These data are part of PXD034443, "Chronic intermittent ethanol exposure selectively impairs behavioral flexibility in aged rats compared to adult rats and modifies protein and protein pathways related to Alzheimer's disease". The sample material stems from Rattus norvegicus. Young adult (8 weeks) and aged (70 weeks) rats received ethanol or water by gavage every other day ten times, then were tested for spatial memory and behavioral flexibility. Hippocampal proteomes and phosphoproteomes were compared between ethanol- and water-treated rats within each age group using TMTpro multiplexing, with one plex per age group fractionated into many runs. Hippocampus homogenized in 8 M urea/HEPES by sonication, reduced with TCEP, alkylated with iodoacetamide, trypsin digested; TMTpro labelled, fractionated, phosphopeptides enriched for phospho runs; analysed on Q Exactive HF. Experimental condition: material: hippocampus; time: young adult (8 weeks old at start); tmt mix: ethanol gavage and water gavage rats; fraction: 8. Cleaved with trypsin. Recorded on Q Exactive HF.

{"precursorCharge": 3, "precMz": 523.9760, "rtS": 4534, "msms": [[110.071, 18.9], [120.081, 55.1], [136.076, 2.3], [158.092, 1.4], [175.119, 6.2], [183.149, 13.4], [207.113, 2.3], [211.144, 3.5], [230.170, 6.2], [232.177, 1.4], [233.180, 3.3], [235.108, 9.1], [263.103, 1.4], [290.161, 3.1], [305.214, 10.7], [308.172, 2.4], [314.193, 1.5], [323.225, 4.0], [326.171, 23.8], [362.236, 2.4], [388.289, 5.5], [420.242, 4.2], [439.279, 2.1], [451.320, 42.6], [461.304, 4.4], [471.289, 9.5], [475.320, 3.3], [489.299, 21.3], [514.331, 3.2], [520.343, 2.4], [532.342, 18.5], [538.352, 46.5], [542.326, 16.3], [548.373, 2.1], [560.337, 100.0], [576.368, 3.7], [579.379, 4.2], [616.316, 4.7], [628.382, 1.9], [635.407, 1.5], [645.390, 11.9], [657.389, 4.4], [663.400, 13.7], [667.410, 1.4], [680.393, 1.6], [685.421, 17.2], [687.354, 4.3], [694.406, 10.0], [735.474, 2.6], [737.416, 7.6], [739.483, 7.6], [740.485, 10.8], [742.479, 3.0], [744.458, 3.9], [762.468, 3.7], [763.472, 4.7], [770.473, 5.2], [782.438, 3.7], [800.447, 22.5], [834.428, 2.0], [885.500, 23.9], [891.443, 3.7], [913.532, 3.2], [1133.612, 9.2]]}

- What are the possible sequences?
  [+304.2071]-PSAPIDFSK[+304.2071]
Estimated confidence: very strong, 99%

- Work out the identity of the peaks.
  560.337 (b3), 120.081 (immonium F), 538.352 (y2), 451.320 (y1), 885.500 (b6), 326.171 (internal PID), 800.447 (y4), 489.299 (b2), 532.342 (a3), 685.421 (y3), 542.326 (b3-H2O), 183.149 (internal PI-CO), 305.214 (tag ion), 471.289 (b2-H2O), 235.108 (internal FS), 770.473 (b5), 657.389 (b4), 461.304 (a2), 782.438 (y4-H2O), 211.144 (internal PI), 913.532 (y5), 742.479 (a5), 520.343 (y2-H2O), 207.113 (internal FS-CO), 263.103 (internal DF), 667.410 (y3-H2O)

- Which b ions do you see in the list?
  b2, b3, b4, b5 and b6.